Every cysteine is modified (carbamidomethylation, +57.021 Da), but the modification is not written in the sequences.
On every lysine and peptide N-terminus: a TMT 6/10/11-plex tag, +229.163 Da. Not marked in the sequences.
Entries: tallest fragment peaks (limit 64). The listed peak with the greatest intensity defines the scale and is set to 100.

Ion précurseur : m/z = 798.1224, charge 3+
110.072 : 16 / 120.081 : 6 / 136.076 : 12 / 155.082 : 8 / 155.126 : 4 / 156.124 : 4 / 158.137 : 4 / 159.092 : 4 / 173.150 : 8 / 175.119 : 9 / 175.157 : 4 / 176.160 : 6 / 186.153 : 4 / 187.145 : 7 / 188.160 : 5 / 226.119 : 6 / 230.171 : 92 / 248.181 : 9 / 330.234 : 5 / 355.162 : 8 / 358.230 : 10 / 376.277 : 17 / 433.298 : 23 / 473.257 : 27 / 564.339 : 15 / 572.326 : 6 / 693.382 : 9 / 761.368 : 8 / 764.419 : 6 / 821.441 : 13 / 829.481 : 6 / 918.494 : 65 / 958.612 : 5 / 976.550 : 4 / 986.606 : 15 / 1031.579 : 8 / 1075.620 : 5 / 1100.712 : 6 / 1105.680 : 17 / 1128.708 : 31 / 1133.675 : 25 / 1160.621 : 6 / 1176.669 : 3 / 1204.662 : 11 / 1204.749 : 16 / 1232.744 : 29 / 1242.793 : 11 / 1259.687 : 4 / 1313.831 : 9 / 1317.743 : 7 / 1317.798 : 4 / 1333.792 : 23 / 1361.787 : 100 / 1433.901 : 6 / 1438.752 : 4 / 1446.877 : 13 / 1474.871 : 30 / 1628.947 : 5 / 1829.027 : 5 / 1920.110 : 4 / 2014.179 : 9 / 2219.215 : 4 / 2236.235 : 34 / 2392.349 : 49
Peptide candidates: {"QDVGKFVELPGAEMGK": "confident, 99%"}
Calculated mass: 2391.3441 Da | Precursor error: +0.6 ppm | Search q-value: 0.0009
Ions assigned: 376.277 is y1 +K | 433.298 is y2 +G | 564.339 is y3 +M | 693.382 is y4 +E | 764.419 is y5 +A | 821.441 is y6 +G | 918.494 is y7 +P | 1031.579 is y8 +L | 1160.621 is y9 +E | 1259.687 is y10 +V | 1920.110 is y14 | 358.230 is b1 +Q | 473.257 is b2 +D | 572.326 is b3 +V | 986.606 is b5 +GK | 1133.675 is b6 +F | 1232.744 is b7 +V | 1361.787 is b8 +E | 1474.871 is b9 +L | 1628.947 is b11 +PG | 1829.027 is b13 +AE | 330.234 is a1 | 958.612 is a5 | 1105.680 is a6 | 1204.749 is a7 | 1333.792 is a8 | 1446.877 is a9 | 2392.349 is precursor | 155.082 is PG internal | 226.119 is PGA internal | 355.162 is PGAE internal | 120.081 is imm(F) | 230.171 is intact tag

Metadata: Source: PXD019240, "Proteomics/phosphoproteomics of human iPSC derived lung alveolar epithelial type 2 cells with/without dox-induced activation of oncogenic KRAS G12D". The origin of the sample is Homo sapiens. Experimental condition: strain: iPSC line with NKX2-1 GFP and SFTPC tdTomato reporters; material: iPSC-derived alveolar epithelial type 2 cells; genotype: doxycycline-inducible KRAS G12D in AAVS1; extract: whole proteome; tmt mix: doxycycline vs vehicle. Cleaved with trypsin. Data were collected on Q Exactive HF-X. The software merged each recognised isotope cluster into one peak at charge 1.